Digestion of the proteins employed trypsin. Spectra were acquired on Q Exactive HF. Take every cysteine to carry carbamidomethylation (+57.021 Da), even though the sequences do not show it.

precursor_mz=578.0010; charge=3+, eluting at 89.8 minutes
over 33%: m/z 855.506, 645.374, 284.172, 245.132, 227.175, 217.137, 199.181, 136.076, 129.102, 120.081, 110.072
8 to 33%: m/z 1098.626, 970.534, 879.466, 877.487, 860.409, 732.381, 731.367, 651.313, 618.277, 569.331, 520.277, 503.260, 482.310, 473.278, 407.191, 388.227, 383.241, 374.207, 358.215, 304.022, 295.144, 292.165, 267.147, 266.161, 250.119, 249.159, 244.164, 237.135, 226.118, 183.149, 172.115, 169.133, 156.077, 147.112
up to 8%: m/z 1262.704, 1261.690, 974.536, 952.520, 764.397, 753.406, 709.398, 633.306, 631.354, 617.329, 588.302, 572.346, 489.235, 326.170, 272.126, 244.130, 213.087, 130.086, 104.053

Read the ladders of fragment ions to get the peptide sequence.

For precursor m/z 578.0010 and charge 3+: neutral mass 1730.981 Da.

For the y series, read from the C-terminus and start from water plus a proton (19.018):
y1 147.112: +128.094 = K
y2 284.172: +137.060 = H
y3 383.241: +99.069 = V
y4 482.310: +99.069 = V
y5 645.374: +163.064 = Y
y7 855.506: +210.132 = a gap consistent with L/I + P
y8 970.534: +115.028 = D
y9 1098.626: +128.092 = K
y10 1261.690: +163.064 = Y
From the last y ion to the whole peptide (MH+): 470.30 = an unread stretch

Stepping through the b ions from the N-terminus, beginning from a proton (1.007):
b2 227.175: +226.168 = a mass that would fit L/I + L/I
b3 358.215: +131.040 = M
b(n) 877.487: +519.272 = an unread stretch
b(n) 974.536: +97.049 = P

Across the two ladders, b 358.215 to the complement of y 1261.690: 113.09 = L/I
Across the two ladders, b 974.536 to the complement of y 645.374: 113.09 = L/I

These singly charged ions give only part of the sequence: {226.168}MLYKDPLYVVHK. L = Leu or Ile.

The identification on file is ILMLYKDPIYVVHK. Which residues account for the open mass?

226.168: IL, 226.168 by calculation
Calculated mass 1730.979 Da; observed 1730.981 Da.

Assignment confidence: 99%
Peak assignments: 199.18 -> a2, 129.10 -> y1-18, 855.51 -> y7, 284.17 -> y2, 217.14 -> internal LM-28, 136.08 -> immonium Y, 227.18 -> b2, 245.13 -> internal LM, 645.37 -> y5, 110.07 -> immonium H, 266.16 -> y2-18, 267.15 -> y2-17, 970.53 -> y8, 292.17 -> internal YK, 383.24 -> y3, 407.19 -> internal YKD, 358.22 -> b3, 237.14 -> internal VH, 482.31 -> y4, 473.28 -> internal PIYV, 520.28 -> internal LYKD, 877.49 -> b7, 374.21 -> internal PIY, 147.11 -> y1, 1098.63 -> y9, 326.17 -> internal DPI, 244.13 -> internal KD, 572.35 -> internal PIYVV, 104.05 -> immonium M, 617.33 -> b10-17^2, 489.24 -> internal DPIY, 631.35 -> y10^2, 709.40 -> internal PIYVVH, 952.52 -> y8-18, 130.09 -> y1-17, 753.41 -> y12^2, 213.09 -> internal DP, 1262.70 -> y10 isotope, 1261.69 -> y10, 974.54 -> b8
Probable co-eluting peptide: FFELDDVNR, 2+, precursor 577.78. Ions: 295.14 -> b2, 388.23 -> y3, 503.26 -> y4, 731.37 -> y6, 860.41 -> y7